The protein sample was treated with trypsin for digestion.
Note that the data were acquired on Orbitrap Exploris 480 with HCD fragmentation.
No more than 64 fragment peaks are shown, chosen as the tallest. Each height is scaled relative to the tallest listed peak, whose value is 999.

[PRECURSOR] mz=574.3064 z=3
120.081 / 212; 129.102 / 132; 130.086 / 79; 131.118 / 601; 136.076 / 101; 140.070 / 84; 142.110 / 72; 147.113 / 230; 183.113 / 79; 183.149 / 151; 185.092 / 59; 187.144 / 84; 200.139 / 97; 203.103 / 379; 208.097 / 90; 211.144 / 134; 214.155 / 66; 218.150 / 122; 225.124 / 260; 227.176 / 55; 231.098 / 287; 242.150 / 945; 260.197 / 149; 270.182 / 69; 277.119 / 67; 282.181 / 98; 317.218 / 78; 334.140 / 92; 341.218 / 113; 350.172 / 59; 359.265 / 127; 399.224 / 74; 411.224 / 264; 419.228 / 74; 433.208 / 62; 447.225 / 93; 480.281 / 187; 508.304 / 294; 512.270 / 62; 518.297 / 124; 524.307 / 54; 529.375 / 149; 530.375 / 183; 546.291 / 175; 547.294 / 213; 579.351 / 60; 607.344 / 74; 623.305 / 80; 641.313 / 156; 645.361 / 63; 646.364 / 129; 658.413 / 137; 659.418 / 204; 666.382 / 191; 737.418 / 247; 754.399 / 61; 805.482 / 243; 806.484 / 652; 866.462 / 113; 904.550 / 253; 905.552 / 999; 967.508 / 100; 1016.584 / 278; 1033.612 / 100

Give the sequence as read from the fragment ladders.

The precursor sits at m/z 574.3064 with charge 3+, so the neutral mass is 1719.897 Da.

Stepping through the y ions from the C-terminus, beginning from water plus a proton (19.018):
y1 147.113: +128.095 = K
y2 218.150: +71.037 = A
y3 317.218: +99.068 = V
y4 480.281: +163.063 = Y
y5 579.351: +99.070 = V
y6 666.382: +87.031 = S
y7 737.418: +71.036 = A
y8 866.462: +129.044 = E
y9 967.508: +101.046 = T
Remaining mass between the last y ion and MH+: 753.40 = an unresolved gap

Take a proton (1.007) as the start and read the b series from the N-terminus:
b2 231.098: +230.091 = a gap that could be E + T, or M + V
b 512.270: +281.172 = an unresolved gap
b 641.313: +129.043 = E
b 754.399: +113.086 = L/I

Sequence with mass gaps: [gap 230.091][gap 281.172]ELTEASVYVAK. L is written for L/I.

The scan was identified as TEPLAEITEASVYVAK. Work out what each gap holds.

230.091 = TE (calculated 230.090)
281.172 = PLA (calculated 281.174)
The peptide's calculated mass is 1719.893 Da.

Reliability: 0.99
Peak identities:
m/z 147.113: y_1
m/z 218.150: y_2
m/z 317.218: y_3
m/z 480.281: y_4
m/z 579.351: y_5
m/z 666.382: y_6
m/z 737.418: y_7
m/z 866.462: y_8
m/z 967.508: y_9
m/z 231.098: b_2
m/z 512.270: b_5
m/z 641.313: b_6
m/z 754.399: b_7
m/z 129.102: y_1-H2O
m/z 130.086: y_1-NH3
m/z 200.139: y_2-H2O
m/z 623.305: b_6-H2O
m/z 203.103: a_2
m/z 282.181: int. PLA
m/z 350.172: int. SVY
m/z 411.224: int. EPLA
m/z 524.307: int. PLAEI
m/z 136.076: imm. Y
Likely also present: IQVFEGLVIK (2+, m/z 573.35): b_2 242.150, y_2 260.197, b_3 341.218, y_3 359.265, y_6 658.413, y_7 805.482, y_8 904.550